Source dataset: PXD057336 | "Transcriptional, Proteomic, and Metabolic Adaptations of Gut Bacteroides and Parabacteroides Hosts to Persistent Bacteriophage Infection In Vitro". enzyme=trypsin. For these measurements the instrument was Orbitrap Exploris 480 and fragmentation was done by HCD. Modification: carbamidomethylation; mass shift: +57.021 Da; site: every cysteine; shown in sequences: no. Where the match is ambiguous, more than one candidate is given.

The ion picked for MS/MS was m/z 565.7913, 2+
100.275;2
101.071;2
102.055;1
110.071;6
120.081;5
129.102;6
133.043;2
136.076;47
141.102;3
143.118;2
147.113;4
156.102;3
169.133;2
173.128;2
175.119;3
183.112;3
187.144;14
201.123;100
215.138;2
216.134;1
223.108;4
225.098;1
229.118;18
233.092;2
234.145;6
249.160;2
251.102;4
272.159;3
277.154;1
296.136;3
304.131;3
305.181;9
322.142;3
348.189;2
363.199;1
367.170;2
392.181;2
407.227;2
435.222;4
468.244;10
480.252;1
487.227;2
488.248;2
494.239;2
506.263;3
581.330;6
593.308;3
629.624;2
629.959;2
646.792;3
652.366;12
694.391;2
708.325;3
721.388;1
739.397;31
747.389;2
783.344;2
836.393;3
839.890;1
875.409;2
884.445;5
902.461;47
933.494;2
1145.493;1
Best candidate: DIYSALYASK
Reliability: confident, 99%
Mods: none; Molecular formula: C52H79N11O17; Share of listed intensity explained: 77%; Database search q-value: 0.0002; Neutral mass: 1129.568 Da; Residues the ladder does not order: D1-I2
Identified fragments:
- 129.102: y1-H2O
- 136.076: immonium Y
- 147.113: y1
- 201.123: a2
- 216.134: y2-H2O
- 223.108: internal YS-CO
- 229.118: b2
- 233.092: internal YS-H2O
- 234.145: y2
- 249.160: internal IY-CO
- 251.102: internal YS
- 272.159: internal SAL
- 277.154: internal IY
- 304.131: internal YSA-H2O
- 305.181: y3
- 322.142: internal YSA
- 348.189: internal ALY
- 392.181: b3
- 435.222: internal IYSA
- 468.244: y4
- 581.330: y5
- 652.366: y6
- 721.388: y7-H2O
- 739.397: y7
- 884.445: y8-H2O
- 902.461: y8